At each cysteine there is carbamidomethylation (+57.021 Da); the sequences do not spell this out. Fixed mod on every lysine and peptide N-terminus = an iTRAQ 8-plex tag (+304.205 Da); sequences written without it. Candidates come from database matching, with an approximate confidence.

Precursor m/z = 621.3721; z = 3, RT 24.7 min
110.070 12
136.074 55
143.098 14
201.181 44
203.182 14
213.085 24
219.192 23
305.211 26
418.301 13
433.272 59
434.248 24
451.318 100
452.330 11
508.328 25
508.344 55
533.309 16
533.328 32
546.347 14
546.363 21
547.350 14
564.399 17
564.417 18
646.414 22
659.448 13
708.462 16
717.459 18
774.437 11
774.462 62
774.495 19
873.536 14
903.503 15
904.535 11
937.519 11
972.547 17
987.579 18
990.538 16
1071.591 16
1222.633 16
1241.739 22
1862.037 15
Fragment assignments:
451.318 → y(1)
564.399 → y(2)
434.248 → b(1)
533.328 → b(2)
646.414 → b(3)
717.459 → b(4)
774.462 → b(5)
873.536 → b(6)
987.579 → b(7)
305.211 → whole tag
Interpretation: EVIAGVNPNVIK picked at isotope +1, weak, 45%; else EVIAGVNPN[+0.9840]VIK, weak, 40%; else other, very weak, 15%

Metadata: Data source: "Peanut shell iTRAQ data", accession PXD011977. The sample under study is from Arachis hypogaea. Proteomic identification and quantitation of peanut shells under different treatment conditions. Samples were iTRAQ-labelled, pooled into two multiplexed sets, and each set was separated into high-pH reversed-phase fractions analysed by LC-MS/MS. Enzyme used for proteolysis: trypsin. Instrument | TripleTOF 5600.